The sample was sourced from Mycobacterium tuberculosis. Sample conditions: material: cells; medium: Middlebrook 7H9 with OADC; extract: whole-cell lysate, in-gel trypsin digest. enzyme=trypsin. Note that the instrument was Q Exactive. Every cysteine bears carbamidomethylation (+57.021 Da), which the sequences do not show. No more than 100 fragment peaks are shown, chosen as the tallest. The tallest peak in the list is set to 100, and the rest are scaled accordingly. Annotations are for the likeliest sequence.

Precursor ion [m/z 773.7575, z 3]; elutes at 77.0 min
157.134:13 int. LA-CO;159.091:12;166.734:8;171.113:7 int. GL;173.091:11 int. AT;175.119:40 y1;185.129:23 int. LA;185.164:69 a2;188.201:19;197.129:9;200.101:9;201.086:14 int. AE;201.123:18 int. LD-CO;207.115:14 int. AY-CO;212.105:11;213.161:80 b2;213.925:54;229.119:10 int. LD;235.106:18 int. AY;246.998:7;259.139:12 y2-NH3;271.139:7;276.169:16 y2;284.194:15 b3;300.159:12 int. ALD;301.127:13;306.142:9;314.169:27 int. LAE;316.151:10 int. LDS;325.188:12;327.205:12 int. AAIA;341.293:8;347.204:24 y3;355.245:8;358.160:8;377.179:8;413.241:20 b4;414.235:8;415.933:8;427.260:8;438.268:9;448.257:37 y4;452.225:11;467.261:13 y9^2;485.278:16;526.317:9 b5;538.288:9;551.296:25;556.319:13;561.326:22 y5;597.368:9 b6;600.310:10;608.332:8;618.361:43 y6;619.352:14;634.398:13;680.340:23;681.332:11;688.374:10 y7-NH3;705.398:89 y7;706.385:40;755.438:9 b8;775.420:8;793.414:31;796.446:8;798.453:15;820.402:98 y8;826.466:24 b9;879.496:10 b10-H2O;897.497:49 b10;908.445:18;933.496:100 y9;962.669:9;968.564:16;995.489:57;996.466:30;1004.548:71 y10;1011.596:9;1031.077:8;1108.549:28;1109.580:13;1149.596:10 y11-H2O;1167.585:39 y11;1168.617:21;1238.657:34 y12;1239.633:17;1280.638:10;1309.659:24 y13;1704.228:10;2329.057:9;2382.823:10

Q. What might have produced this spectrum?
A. VLAELATGAAIAAYALDSGLTATR
Chance of being right: 0.99
Could also be: nothing close

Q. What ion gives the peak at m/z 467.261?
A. m/z 467.261 is due to y9^2, that is, the last 9 residues (LDSGLTATR), charge 2+.